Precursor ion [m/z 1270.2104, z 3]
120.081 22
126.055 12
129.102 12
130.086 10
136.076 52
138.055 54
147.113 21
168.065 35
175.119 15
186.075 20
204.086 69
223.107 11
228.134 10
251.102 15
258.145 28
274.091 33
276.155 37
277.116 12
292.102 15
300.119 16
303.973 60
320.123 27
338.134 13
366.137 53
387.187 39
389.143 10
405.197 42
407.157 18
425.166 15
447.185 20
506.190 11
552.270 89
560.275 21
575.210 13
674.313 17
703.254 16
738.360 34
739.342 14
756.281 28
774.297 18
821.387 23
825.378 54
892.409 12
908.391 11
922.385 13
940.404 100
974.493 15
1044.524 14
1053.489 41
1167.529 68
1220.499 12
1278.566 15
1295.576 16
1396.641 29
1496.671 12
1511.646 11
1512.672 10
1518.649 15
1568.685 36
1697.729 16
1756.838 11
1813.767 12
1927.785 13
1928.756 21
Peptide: SSYSYDAPSDFINFSSLDDEGDTQNIDSWFEEK - 0.99
Molecular formula: C167H230N38O65 | Calculated monoisotopic mass: 3807.5860 Da | Error: +6.1 ppm | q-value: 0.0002 | Species: Homo sapiens | Residues the ladder does not order: S1-Y3, Y5-D6, P8-L17, G21-D22, T23-Q24, S28-W29
Ions assigned: 120.081 (imm. F); 129.102 (y(1)-H2O); 130.086 (y(1)-NH3); 136.076 (imm. Y); 147.113 (y(1)); 223.107 (internal-SY-CO); 228.134 (internal-IN); 251.102 (internal-SY); 258.145 (y(2)-H2O); 276.155 (y(2)); 277.116 (internal-FE); 300.119 (internal-PSD); 320.123 (b(3)-H2O); 338.134 (b(3)); 387.187 (y(3)-H2O); 389.143 (internal-DSW); 405.197 (y(3)); 407.157 (b(4)-H2O); 425.166 (b(4)); 447.185 (internal-YDAP); 552.270 (y(4)); 560.275 (internal-PSDFI); 674.313 (internal-PSDFIN); 703.254 (b(6)); 756.281 (b(7)-H2O); 774.297 (b(7)); 825.378 (y(6)); 922.385 (y(7)-H2O); 940.404 (y(7)); 1053.489 (y(8)); 1167.529 (y(9)); 1278.566 (y(10)-NH3); 1396.641 (y(11)); 1568.685 (y(13)); 1697.729 (y(14)); 1927.785 (y(16))

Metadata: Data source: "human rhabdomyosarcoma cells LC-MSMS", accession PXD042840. The material is from Homo sapiens. Proteolysis: trypsin. Note that the data were acquired on Q Exactive HF with HCD fragmentation.